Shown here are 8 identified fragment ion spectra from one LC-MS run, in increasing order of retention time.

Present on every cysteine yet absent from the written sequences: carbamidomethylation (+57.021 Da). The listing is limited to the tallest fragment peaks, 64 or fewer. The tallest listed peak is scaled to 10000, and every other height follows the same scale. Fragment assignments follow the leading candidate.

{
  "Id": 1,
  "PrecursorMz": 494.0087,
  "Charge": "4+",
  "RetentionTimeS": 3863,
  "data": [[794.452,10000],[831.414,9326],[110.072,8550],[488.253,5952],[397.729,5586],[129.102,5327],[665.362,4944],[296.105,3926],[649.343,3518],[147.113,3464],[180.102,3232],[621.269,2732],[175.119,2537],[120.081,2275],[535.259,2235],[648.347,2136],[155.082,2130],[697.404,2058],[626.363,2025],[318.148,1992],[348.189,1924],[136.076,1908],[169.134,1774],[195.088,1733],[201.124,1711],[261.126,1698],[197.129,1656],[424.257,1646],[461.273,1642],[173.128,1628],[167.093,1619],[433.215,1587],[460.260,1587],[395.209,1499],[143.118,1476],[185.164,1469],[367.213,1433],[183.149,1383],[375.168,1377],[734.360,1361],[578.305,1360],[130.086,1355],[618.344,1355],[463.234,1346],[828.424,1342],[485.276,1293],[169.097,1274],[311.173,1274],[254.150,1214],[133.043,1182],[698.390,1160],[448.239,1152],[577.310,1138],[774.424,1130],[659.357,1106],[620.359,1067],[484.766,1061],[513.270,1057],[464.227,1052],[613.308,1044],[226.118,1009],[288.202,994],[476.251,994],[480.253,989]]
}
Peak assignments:
  175.119 y1+
  433.215 y4+
  621.269 y6+
  734.360 y7+
  831.414 y8+
  613.308 y12++
  578.305 b6+
  649.343 b7+
  110.072 immonium H
First choice: VNIHGGAVSLGHPIGMSGNR 90%
PTMs: none | Mass error: -0.2 ppm | Neutral mass: 1972.006 Da

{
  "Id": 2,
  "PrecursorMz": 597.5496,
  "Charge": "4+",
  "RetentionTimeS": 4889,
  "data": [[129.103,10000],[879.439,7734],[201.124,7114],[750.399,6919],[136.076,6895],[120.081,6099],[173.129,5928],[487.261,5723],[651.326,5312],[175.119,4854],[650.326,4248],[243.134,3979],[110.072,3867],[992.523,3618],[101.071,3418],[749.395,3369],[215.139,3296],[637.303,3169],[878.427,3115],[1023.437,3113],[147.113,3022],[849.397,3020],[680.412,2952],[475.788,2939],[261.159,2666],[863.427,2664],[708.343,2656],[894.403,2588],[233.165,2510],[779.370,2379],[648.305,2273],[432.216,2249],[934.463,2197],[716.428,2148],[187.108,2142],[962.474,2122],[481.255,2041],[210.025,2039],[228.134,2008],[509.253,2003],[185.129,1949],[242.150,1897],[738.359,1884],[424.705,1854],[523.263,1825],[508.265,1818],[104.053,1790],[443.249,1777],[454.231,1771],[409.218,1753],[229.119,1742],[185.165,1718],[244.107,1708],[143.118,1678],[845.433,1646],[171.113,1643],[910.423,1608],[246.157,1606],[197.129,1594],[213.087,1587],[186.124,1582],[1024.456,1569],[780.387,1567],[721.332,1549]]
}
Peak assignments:
  175.119 y1+
  246.157 y2+
  409.218 y3+
  523.263 y4+
  637.303 y5+
  708.343 y6+
  779.370 y7+
  894.403 y8+
  1023.437 y9+
  648.305 y12++
  242.150 b2+
  738.359 b6+
  508.265 b4-H2O+
  509.253 b4-NH3+
  721.332 b6-NH3+
  849.397 b7-NH3+
  424.705 b7-H2O++
  962.474 b8-NH3+
  481.255 b8-H2O++
  101.071 a1+
  454.231 int. PDQL
  110.072 immonium H
  120.081 immonium F
  136.076 immonium Y
First choice: QLFHPDQLISGKEDAANNYAR 99%
PTMs: none | Mass error: +1.1 ppm | From protein: Tubulin alpha chain (DPMN_016616, A0A9D4S6Q2) | Neutral mass: 2386.169 Da

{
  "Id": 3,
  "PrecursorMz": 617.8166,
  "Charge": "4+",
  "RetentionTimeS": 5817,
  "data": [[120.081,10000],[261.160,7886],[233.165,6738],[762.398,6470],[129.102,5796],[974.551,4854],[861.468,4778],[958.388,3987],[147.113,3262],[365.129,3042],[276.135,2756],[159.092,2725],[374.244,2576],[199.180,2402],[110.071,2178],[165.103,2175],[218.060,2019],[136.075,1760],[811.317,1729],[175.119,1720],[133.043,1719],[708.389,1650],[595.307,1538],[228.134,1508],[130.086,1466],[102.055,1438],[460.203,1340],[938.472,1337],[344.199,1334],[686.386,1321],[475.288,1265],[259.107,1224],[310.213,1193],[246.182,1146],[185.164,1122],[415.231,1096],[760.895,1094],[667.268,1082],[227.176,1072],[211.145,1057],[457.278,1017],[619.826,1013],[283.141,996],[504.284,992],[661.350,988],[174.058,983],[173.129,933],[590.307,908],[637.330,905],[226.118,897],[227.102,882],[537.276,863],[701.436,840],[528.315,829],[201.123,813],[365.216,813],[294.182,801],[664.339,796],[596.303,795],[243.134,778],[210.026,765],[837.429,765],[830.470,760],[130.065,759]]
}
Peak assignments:
  147.113 y1+
  246.182 y2+
  701.436 y6+
  830.470 y7+
  619.826 y11++
  760.895 y14++
  218.060 b2+
  365.129 b3+
  664.339 b12++
  129.102 y1-H2O+
  130.086 y1-NH3+
  415.231 y3-NH3+
  460.203 b4-H2O+
  133.043 a1+
  283.141 int. PAN
  102.055 immonium E
  110.071 immonium H
  120.081 immonium F
  159.092 immonium W
First choice: CGFLNLDKPANPSSHEVVAWVK 90%
PTMs: only the fixed ones | Mass error: +2.2 ppm | From protein: Uncharacterized protein (DPMN_134783, A0A9D4JF71) | Neutral mass: 2467.237 Da

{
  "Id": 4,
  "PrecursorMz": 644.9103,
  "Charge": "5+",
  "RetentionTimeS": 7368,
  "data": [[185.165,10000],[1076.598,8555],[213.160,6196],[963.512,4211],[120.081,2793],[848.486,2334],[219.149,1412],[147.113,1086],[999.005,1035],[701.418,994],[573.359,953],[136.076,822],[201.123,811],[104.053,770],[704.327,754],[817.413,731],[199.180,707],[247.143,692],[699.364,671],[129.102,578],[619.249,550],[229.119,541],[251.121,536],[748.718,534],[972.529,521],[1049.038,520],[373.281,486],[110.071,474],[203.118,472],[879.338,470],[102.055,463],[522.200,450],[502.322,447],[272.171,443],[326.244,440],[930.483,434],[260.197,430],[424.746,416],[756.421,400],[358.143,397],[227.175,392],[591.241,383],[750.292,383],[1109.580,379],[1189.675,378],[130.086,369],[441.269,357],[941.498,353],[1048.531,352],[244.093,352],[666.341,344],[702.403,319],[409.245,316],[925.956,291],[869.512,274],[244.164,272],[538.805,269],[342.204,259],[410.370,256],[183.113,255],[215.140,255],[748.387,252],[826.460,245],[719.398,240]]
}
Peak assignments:
  147.113 y1+
  409.245 y3+
  972.529 y8+
  1109.580 y9+
  826.460 y14++
  941.498 y16++
  999.005 y17++
  666.341 y17+++
  1048.531 y18++
  699.364 y18+++
  748.387 y19+++
  522.200 b4+
  619.249 b5+
  750.292 b6+
  879.338 b7+
  129.102 y1-H2O+
  130.086 y1-NH3+
  251.121 a2+
  358.143 int. PME
  102.055 immonium E
  104.053 immonium M
  110.071 immonium H
  120.081 immonium F
  136.076 immonium Y
  748.718 y19+++ isotope
  1049.038 y18++ isotope
First choice: FMQDPMEVFVDDDSKLTLHGLQQHYVK 90%
PTMs: none | Mass error: -6.8 ppm | From protein: RNA helicase (DPMN_152144, A0A9D4J747) | Neutral mass: 3219.515 Da

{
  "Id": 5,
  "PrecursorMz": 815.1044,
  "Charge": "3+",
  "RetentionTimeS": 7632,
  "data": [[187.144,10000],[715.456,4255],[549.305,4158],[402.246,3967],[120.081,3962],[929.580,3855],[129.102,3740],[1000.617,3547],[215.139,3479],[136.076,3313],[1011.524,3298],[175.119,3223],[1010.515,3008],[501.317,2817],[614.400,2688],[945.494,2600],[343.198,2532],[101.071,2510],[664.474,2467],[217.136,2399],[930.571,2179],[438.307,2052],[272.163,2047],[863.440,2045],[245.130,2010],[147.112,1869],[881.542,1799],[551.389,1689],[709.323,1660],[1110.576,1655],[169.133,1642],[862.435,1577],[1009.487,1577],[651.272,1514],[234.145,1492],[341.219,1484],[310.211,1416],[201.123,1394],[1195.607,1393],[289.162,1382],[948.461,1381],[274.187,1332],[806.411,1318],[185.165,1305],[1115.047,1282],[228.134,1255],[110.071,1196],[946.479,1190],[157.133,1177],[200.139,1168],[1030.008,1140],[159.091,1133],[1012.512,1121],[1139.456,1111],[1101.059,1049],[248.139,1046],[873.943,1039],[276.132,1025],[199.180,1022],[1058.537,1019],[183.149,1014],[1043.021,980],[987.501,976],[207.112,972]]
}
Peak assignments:
  175.119 y1+
  289.162 y2+
  402.246 y3+
  501.317 y4+
  614.400 y5+
  715.456 y6+
  438.307 b4+
  551.389 b5+
  664.474 b6+
  1101.059 y20-NH3++
First choice: KPLVIISEDM(ox)EGEALSTLVLNR 90%
PTMs: oxidation on M10 | Mass error: -5.2 ppm | From protein: Heat shock protein 60 (DPMN_062056, A0A9D4HIY9) | Neutral mass: 2442.291 Da

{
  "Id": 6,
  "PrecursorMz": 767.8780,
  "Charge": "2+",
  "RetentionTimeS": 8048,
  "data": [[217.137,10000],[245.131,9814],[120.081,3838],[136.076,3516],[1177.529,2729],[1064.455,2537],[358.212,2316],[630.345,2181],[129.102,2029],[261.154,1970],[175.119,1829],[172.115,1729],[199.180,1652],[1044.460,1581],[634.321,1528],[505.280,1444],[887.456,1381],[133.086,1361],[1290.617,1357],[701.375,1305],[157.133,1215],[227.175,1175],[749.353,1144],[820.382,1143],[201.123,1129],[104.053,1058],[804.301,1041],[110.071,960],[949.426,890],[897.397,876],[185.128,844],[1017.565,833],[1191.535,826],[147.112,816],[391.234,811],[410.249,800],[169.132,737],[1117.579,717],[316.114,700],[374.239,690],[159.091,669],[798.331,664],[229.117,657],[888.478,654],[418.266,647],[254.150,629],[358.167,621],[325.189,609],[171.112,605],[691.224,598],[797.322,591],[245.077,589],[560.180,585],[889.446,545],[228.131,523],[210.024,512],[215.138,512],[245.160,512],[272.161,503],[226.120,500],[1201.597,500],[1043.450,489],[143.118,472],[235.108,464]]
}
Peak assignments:
  147.112 y1+
  261.154 y2+
  374.239 y3+
  505.280 y4+
  634.321 y5+
  749.353 y6+
  820.382 y7+
  949.426 y8+
  1064.455 y9+
  1177.529 y10+
  1290.617 y11+
  245.131 b2+
  358.212 b3+
  129.102 y1-H2O+
  217.137 a2+
  199.180 int. LI-CO
  201.123 int. LD-CO
  227.175 int. LI
  228.131 int. LN
  229.117 int. LD
  245.077 int. DE
  316.114 int. DEA
  104.053 immonium M
First choice: MLILDEADEMLNK 99%
PTMs: none | Mass error: -0.3 ppm | From protein: RNA helicase (DPMN_097109, A0A9D4R4A0) | Neutral mass: 1533.741 Da

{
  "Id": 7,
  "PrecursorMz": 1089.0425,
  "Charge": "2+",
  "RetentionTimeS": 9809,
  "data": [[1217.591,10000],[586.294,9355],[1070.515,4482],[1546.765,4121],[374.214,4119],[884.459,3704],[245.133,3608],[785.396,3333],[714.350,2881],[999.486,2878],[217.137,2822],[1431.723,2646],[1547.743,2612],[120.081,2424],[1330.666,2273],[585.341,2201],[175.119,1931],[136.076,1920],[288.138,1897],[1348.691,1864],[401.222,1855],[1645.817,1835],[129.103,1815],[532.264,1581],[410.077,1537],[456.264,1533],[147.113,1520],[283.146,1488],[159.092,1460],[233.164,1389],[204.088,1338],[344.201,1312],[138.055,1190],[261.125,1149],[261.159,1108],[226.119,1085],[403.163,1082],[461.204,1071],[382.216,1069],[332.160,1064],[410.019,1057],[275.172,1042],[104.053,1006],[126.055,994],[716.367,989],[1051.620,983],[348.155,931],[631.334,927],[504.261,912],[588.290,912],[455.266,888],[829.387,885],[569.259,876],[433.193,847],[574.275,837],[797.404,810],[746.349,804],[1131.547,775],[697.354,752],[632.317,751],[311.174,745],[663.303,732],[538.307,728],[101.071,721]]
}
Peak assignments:
  175.119 y1+
  374.214 y3+
  586.294 y5+
  714.350 y6+
  785.396 y7+
  884.459 y8+
  999.486 y9+
  1070.515 y10+
  1217.591 y11+
  1330.666 y12+
  1431.723 y13+
  716.367 y13++
  1546.765 y14+
  1645.817 y15+
  245.133 b2+
  344.201 b3+
  401.222 b4+
  532.264 b5+
  631.334 b6+
  746.349 b7+
  569.259 y5-NH3+
  829.387 b8-H2O+
  217.137 a2+
  226.119 int. QP
  233.164 int. IF-CO
  261.159 int. IF
  288.138 int. VGM
  403.163 int. GMVD
  101.071 immonium Q
  104.053 immonium M
  120.081 immonium F
First choice: MLVGMVDTIFADVAQPDQAR 99%
PTMs: none | Mass error: +2.2 ppm | From protein: rRNA 2'-O-methyltransferase fibrillarin (DPMN_058230, A0A9D4HF98) | Neutral mass: 2176.070 Da

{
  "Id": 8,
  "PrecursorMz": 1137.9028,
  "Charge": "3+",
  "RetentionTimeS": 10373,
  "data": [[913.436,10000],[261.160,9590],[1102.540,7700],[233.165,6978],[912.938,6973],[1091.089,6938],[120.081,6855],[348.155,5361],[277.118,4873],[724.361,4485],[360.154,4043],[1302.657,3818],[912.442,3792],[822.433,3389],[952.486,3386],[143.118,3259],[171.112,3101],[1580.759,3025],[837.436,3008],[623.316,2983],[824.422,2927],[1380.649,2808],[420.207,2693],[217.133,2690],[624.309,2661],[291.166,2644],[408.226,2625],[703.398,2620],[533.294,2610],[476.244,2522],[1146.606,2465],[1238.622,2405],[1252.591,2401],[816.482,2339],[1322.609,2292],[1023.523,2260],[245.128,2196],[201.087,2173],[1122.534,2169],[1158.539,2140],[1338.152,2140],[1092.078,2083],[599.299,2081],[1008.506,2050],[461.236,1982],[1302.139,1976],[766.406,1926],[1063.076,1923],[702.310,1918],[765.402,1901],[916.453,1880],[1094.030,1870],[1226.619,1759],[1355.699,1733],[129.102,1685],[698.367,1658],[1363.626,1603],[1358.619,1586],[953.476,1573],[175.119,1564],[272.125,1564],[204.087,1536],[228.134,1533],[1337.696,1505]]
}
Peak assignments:
  291.166 y3+
  420.207 y4+
  533.294 y5+
  703.398 y7+
  816.482 y8+
  1091.089 y20++
  171.112 b2+
  228.134 b3+
  702.310 b7+
  129.102 y1-H2O+
  1146.606 y21-NH3++
  143.118 a2+
  272.125 int. VGD
  360.154 int. DPF
  120.081 immonium F
First choice: AVGDPFDSSVQQGPQIDEEQLNKILGLIESGK 90%
PTMs: none | Mass error: -10.0 ppm | From protein: Omega-crystallin (DPMN_137936, A0A9D4G6D6) | Neutral mass: 3410.687 Da

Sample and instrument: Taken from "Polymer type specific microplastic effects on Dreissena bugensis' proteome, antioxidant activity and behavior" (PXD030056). The biological material was derived from Dreissena rostriformis bugensis. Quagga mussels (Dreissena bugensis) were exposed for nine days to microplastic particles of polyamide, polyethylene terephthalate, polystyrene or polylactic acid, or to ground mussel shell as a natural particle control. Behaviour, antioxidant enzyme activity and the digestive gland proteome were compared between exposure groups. Experimental condition: material: digestive gland. Digestion enzyme: trypsin. The peptides were measured on Q Exactive HF-X.